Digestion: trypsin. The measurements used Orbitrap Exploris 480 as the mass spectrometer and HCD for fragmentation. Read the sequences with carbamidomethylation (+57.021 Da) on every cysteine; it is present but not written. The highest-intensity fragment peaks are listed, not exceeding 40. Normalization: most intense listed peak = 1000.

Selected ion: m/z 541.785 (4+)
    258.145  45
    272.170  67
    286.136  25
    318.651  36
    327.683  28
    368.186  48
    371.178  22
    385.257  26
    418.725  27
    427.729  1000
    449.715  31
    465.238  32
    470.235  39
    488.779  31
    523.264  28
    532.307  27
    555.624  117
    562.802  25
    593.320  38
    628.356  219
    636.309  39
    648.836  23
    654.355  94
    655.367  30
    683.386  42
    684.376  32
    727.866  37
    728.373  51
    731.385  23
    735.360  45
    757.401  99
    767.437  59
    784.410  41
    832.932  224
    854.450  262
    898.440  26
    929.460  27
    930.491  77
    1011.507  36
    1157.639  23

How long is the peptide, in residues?
Residues: 19.

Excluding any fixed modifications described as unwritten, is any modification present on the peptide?
No, none to report.

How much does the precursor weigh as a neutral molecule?
2163.111 Da = 4 × (m/z − 1.00728).

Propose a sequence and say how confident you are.
TGVELPICHQVYLIAHEGK
ID confidence: very high
Could also be: none

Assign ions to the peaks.
470.235 → y4
654.355 → y6
327.683 → y6^2
767.437 → y7
930.491 → y8
1157.639 → y10
727.866 → y12^2
784.410 → y13^2
523.264 → y13^3
832.932 → y14^2
555.624 → y14^3
593.320 → y15^3
258.145 → b3
735.360 → internal PICHQV
728.373 → y12^2 13C
Another precursor seems to contribute: DLPEGWIPR/2 at m/z 541.78, with y2 272.170, y3 385.257, y5 628.356, y6 757.401, y7 854.450